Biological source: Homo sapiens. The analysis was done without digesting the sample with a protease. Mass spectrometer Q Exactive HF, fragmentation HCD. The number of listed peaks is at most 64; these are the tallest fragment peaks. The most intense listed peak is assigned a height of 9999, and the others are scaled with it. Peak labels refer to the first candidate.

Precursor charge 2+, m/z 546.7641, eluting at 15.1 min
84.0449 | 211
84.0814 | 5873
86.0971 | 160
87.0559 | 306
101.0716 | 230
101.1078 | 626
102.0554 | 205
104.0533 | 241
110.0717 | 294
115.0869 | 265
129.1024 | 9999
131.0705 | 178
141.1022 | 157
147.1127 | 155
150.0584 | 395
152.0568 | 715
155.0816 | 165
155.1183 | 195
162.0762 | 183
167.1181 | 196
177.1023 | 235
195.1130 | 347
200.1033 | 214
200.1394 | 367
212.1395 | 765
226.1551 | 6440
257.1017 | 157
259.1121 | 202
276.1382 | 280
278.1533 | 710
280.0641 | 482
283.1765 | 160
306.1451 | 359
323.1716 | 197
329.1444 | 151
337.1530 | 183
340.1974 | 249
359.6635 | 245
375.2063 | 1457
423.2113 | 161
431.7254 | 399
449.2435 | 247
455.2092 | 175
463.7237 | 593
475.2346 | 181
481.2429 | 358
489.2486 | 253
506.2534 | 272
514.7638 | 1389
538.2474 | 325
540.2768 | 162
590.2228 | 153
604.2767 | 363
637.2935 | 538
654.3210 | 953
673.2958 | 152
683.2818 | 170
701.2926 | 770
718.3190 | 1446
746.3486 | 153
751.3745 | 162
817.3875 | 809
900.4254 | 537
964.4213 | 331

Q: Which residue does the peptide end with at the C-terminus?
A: Residue: methionine (M).

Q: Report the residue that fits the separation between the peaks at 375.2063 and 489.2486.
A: Delta = 114.0423; match: asparagine (N) (residue mass 114.0429).

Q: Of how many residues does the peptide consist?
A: It has 9 residues.

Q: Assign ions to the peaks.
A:
y1 +M: 150.06
y2 +K: 278.15
y3 +P: 375.21
y4 +N: 489.25
y6 +QE: 746.35
y7 +A: 817.39
y8 +M(ox): 964.42
b2 +KM(ox): 276.14
b4 +AQ: 475.23
b5 +E: 604.28
b6 +N: 718.32
b6++: 359.66
y8-CH4SO: 900.43
b2-CH4SO: 212.14
b2-NH3: 259.11
b3-CH4SO: 283.18
b5-CH4SO: 540.28
b6-CH4SO: 654.32
b6-NH3: 701.29
b7-CH4SO: 751.37
b8-NH3++: 463.72
a1: 101.11
precursor-CH4SO++: 514.76
precursor-NH3++: 538.25
internal-AQE: 329.14
internal-NPK: 340.20
Imm-E-H2O: 84.04
Imm-K-NH3: 84.08
Imm-N: 87.06
Imm-Q: 101.07
Imm-E: 102.06
Imm-M: 104.05

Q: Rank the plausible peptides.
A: KM(ox)AQENPKM (confidence 0.99)

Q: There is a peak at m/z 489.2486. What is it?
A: The signal at m/z 489.2486 corresponds to y4, namely the last 4 residues (NPKM), charge 1+.

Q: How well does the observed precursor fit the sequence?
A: With a calculated m/z of 546.7625, the error comes to +3.0 ppm.

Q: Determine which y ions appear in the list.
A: y1, y2, y3, y4, y6, y7 and y8.

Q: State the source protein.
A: Transcription factor SOX-14 (SOX14, O95416), residues 25 to 33 (other genes whose proteins hold it: 3).